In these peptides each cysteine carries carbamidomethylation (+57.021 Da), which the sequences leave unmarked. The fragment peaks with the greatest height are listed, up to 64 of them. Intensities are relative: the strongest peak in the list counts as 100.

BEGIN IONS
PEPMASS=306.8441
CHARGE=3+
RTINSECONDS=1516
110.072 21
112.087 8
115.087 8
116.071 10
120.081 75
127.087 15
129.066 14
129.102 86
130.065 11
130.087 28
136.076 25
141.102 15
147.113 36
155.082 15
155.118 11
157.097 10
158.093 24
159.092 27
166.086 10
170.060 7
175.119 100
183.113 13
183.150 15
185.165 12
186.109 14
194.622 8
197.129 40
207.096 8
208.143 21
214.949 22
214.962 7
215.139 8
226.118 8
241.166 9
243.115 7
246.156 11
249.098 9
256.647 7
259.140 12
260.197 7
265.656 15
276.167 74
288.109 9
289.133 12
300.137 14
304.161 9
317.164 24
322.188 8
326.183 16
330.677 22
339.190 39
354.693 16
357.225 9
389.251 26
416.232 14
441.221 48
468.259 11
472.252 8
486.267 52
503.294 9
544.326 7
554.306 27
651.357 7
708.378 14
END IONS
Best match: KMGVNLTR (prob. 99%)
PTMs: none
Explained intensity: 28%
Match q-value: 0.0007
From protein: Pyrroline-5-carboxylate reductase 2 (PYCR2, Q96C36)
Species: Homo sapiens
Fragment ions:
* 175.119 = y1
* 276.167 = y2
* 486.267 = y4-NH3
* 389.251 = y3
* 317.164 = b3
* 158.093 = y1-NH3
* 300.137 = b3-NH3
* 416.232 = b4
* 259.140 = y2-NH3
* 503.294 = y4
* 112.087 = imm. R-NH3
* 243.115 = b2-NH3

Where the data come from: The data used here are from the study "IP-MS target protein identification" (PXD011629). Sample conditions: material: SDS-PAGE gel band of immunoprecipitate; treatment: immunoprecipitation with monoclonal antibody; extract: antibody pull-down, in-gel digest. The peptides come from proteins digested with trypsin. Fragment ions were generated by HCD.